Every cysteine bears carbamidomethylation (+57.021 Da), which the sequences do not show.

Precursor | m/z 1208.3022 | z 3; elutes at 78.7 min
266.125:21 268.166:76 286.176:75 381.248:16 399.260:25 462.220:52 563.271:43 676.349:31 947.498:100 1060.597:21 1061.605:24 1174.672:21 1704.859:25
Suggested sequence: LTALIESVLITHQPTWDDCQQLLGTLLTGEEK
Conf.: 0.90
PTMs: only the fixed ones; Elemental formula: C160H260N40O53S; Calculated mass: 3621.8600 Da; Matched intensity: 96%; Cleavages seen: 8 of 31; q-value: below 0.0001; Observed mass: 3621.885 Da; Order not fixed by the main ion series: L1-A3, I5-D17, D18-L22, G24-L26, G29-K32
Annotation: {"947.498": "y9", "268.166": "b3-H2O", "286.176": "b3", "462.220": "y4", "563.271": "y5", "676.349": "y6", "399.260": "b4", "1704.859": "y15", "1061.605": "y10 isotope", "1060.597": "y10", "266.125": "HQ internal", "381.248": "b4-H2O"}

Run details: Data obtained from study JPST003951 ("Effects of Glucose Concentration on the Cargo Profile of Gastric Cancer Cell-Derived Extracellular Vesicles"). The sample comes from Mus musculus. Sample conditions: strain: GAN-KP gastric cancer cells; material: extracellular vesicles from conditioned medium. Digested with trypsin. For these measurements the instrument was Q Exactive.